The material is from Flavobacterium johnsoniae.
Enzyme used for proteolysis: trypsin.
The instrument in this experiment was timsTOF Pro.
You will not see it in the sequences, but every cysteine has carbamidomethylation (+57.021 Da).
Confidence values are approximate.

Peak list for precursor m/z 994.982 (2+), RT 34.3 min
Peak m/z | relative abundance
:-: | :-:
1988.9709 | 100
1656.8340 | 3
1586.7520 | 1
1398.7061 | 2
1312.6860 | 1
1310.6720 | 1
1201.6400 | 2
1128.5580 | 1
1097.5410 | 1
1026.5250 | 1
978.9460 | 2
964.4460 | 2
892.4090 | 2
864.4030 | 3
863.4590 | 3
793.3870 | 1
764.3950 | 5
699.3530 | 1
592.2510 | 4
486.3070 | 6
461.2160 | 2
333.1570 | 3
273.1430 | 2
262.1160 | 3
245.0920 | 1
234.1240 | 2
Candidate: NFAAGMSGGVAYVYDPNKK
P(correct): 99%
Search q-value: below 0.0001
From protein: Glutamate synthase [NADPH] large chain (SAMN05444388_106100, A0A1M5PZL2)
Residues: 1420-1438
Taxon: Flavobacterium johnsoniae
Measured neutral mass: 1987.949 Da
Assignments: 486.31 [y4], 764.40 [y6], 592.25 [b6], 864.40 [a10], 863.46 [y7], 1656.83 [y16], 333.16 [b3], 262.12 [b2], 234.12 [a2], 461.22 [b5], 892.41 [b10], 793.39 [y15++], 245.09 [b2-NH3], 1026.53 [y8], 1310.67 [y12], 1097.54 [y9], 699.35 [y13++]